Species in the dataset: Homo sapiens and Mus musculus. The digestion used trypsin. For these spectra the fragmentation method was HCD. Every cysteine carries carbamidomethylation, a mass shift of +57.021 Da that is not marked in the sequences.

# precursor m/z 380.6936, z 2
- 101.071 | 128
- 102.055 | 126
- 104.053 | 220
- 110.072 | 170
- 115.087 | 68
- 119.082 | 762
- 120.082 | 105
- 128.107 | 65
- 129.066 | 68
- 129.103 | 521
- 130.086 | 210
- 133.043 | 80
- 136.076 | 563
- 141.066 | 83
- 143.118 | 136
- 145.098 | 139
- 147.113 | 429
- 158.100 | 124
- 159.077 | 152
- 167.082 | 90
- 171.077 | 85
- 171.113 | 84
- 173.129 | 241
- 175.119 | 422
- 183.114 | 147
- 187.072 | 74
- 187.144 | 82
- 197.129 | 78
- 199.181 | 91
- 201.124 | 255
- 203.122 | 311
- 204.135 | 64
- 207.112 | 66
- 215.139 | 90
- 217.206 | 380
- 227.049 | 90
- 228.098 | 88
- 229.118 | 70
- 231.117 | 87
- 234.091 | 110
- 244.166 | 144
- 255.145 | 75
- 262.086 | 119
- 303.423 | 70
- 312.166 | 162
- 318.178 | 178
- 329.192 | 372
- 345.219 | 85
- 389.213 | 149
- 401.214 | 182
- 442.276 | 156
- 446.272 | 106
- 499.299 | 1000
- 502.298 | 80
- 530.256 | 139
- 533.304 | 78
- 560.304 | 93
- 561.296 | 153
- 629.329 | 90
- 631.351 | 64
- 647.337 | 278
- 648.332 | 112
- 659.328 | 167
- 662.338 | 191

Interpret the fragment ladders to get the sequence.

Converting the precursor at m/z 380.6936 (2+) to neutral mass gives 759.373 Da.

We read the y series from the C-terminus, starting from water plus a proton (19.018):
y1 175.119: +156.101 = R
y3 345.219: +170.100 = maybe A + V, or G + L/I; order not shown
y4 442.276: +97.057 = P
y5 499.299: +57.023 = G
y6 659.328: +160.029 = C(+57.02)
Last y -> MH+ (whole peptide): 101.05 = T

Sequence with mass gaps: TCGP[gap 170.100]R.

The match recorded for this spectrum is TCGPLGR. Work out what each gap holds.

- LG: calculated 170.106, observed 170.100
Total: 759.370 Da calculated, 759.373 Da from the precursor.

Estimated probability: 98%
Marked peaks: 133.043 = imm C(cam); 175.119 = y1; 234.091 = a2; 262.086 = b2; 345.219 = y3; 442.276 = y4; 499.299 = y5; 659.328 = y6